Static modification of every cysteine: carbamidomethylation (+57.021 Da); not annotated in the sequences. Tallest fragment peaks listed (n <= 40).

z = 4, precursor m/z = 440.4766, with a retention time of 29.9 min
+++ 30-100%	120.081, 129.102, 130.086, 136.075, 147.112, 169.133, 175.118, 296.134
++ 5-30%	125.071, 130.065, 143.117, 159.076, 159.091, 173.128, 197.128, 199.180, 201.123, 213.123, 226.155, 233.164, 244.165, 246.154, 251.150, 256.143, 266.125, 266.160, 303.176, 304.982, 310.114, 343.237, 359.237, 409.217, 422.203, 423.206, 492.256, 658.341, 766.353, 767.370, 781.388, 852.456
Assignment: SAHLTNPWN[Deamidated]EHKPVK - 85%; or something else - 15%
Modified residues: deamidation on N9; Theoretical neutral mass: 1757.8849 Da; Precursor error: -4.3 ppm; Backbone bonds with an ion: 6 of 14; Taxon: Mus musculus; Observed mass: 1757.877 Da; Stretches of unproven order: S1-A2, T5-W8, N9-K12, P13-V14
Peak assignments: 129.102 y1-H2O, 147.112 y1, 130.086 y1-NH3, 296.134 b3, 159.091 immonium W, 343.237 y3, 409.217 b4, 852.456 y7, 492.256 b5-H2O, 159.076 b2

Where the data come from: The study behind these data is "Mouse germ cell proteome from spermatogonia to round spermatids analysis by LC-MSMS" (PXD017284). Source organism: Mus musculus. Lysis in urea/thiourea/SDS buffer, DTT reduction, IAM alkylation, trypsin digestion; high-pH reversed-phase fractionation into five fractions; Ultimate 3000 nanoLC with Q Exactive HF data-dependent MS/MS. Sample details: material: male germ cells; fraction: fraction 2. The peptides result from digestion with trypsin. The spectra come from Q Exactive HF, and fragmentation was by HCD.